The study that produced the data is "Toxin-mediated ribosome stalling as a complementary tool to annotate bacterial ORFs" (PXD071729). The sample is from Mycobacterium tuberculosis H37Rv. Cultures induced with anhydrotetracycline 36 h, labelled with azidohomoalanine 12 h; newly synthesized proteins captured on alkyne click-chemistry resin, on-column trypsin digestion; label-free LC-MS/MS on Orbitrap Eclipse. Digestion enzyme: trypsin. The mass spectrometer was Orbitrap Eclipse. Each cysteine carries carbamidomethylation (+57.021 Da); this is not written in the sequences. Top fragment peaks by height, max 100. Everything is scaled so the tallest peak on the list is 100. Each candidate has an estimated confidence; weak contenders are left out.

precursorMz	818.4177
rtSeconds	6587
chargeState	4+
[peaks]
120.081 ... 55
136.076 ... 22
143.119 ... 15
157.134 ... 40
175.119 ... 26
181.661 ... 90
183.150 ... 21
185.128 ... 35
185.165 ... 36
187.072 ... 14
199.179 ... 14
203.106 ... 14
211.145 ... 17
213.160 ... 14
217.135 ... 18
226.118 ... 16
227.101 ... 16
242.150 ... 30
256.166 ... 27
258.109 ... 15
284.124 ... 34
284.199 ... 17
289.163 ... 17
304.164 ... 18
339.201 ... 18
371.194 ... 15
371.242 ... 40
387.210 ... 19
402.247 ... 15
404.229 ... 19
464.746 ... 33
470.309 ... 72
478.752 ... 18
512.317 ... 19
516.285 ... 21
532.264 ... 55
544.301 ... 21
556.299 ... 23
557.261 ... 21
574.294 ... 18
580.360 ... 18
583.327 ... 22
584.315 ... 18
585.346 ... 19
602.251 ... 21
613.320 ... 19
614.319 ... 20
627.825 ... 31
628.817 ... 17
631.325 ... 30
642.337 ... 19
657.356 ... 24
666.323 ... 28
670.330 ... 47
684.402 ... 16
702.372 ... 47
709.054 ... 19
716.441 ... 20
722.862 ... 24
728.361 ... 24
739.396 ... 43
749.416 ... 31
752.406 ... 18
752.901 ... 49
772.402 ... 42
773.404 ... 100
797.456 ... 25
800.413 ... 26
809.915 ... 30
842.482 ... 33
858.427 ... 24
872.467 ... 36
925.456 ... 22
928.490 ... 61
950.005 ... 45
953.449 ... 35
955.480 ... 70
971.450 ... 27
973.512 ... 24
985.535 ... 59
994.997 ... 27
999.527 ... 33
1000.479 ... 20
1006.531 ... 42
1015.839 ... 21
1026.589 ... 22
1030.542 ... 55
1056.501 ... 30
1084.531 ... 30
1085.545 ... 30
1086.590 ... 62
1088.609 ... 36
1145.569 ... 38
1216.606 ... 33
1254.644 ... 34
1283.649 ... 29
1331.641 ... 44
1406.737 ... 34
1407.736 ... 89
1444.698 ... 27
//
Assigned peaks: y1 (175.119) | y4 (532.264) | y5 (631.325) | y6 (702.372) | y7 (773.404) | y7²⁺ (387.210) | y8 (872.467) | y9 (973.512) | y10 (1030.542) | y11 (1145.569) | y12 (1216.606) | y13 (1331.641) | y13²⁺ (666.323) | y14 (1444.698) | y14²⁺ (722.862) | b12²⁺ (557.261) | b14 (1283.649) | y9-NH3²⁺ (478.752) | internal-VAA (242.150) | internal-PAD (284.124) | internal-LGL (284.199) | internal-VGF (304.164) | internal-GLPA (339.201) | internal-PADFLL (657.356) | immonium F (120.081) | immonium Y (136.076)
Proposed peptide: AGVGFGDGTTHLGLPADFLLDADGTVAAVHYGR 90%
Monoisotopic mass: 3269.6105 Da
Share of listed intensity explained: 28%
Bond coverage: 14 of 32
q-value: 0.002
Species: Mycobacterium tuberculosis
Measured neutral mass: 3269.642 Da
Residues whose order the peaks leave open: A1-L12, G13-L14, P15-L19, H30-G32